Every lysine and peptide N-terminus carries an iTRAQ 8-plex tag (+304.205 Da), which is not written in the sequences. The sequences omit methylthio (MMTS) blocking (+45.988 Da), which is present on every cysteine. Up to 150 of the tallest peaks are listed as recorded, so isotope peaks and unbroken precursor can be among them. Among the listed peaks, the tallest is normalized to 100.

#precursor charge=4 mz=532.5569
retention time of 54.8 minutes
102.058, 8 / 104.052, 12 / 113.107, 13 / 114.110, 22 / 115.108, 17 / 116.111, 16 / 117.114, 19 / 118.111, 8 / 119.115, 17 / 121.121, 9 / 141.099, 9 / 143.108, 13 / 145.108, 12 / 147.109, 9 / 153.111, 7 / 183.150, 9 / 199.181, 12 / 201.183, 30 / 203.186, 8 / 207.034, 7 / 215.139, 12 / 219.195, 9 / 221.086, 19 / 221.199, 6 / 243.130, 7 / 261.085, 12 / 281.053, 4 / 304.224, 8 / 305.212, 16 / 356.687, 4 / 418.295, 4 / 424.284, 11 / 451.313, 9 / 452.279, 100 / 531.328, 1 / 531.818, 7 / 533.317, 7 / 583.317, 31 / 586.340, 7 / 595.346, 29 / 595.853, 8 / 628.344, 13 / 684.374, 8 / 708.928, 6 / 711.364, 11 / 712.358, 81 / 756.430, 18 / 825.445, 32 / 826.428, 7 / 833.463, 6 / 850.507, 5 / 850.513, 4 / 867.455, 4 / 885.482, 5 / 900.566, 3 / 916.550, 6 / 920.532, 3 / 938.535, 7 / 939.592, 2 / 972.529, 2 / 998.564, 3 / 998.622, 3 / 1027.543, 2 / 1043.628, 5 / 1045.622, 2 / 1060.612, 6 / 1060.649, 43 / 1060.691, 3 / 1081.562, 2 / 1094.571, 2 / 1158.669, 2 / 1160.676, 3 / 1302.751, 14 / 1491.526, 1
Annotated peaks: 451.313 = y1, 850.507 = y4, 1060.649 = y6, 595.346 = y7 2+, 1302.751 = y8, 452.279 = b1, 583.317 = b2, 712.358 = b3, 825.445 = b4, 938.535 = b5, 833.463 = y4-NH3, 1043.628 = y6-NH3, 586.340 = y7-H2O 2+, 920.532 = b5-H2O, 424.284 = a1, 684.374 = a3, 104.052 = M immonium, 305.212 = tag ion, 113.107 = reporter, 114.110 = reporter, 115.108 = reporter, 116.111 = reporter, 117.114 = reporter, 118.111 = reporter, 119.115 = reporter, 121.121 = reporter, 595.853 = y7 2+ 13C
Leading candidate: FMELLEPLNERK, almost certain
PTMs: only the fixed ones
Chemical formula: C82[13C]14H159N23[15N]2O26S
Calculated mass: 2126.2019 Da
Cleavages seen: 8 of 11
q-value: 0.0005
Protein: Spectrin beta chain, non-erythrocytic 1 (SPTBN1, Q01082)
Residues: 1467-1478
Stretches of unproven order: P7-L8, N9-R11

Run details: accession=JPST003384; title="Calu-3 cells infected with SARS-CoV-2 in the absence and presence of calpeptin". The specimen is from Homo sapiens. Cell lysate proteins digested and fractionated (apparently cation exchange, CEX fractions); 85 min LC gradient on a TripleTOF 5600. Recorded for this sample: strain: Calu-3; material: cells. Protein cleavage by trypsin. The mass spectrometer used for acquisition was TripleTOF 5600.